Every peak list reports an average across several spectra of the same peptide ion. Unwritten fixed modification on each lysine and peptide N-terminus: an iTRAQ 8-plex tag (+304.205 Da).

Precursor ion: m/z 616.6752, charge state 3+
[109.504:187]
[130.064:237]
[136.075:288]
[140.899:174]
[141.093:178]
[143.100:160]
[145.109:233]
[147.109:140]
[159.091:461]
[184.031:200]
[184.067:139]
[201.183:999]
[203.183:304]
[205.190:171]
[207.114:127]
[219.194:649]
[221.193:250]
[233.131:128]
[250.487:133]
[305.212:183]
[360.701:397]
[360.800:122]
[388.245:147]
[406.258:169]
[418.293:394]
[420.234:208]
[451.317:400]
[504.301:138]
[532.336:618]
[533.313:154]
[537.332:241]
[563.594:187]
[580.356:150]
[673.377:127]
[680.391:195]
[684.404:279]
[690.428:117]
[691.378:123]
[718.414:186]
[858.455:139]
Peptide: LNWASFSTGEK
Match confidence: 0.95
Other possibilities: n/a
Calculated mass: 1847.0039 Da; Share of listed intensity explained: 24%; Cleavages seen: 5 of 10
Peaks accounted for: 159.091 [Imm-W]; 305.212 [tag ion]; 418.293 [b1]; 451.317 [y1]; 532.336 [b2]; 580.356 [y2]; 718.414 [b3]

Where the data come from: Organism of origin: Arabidopsis thaliana. Fragmented using HCD.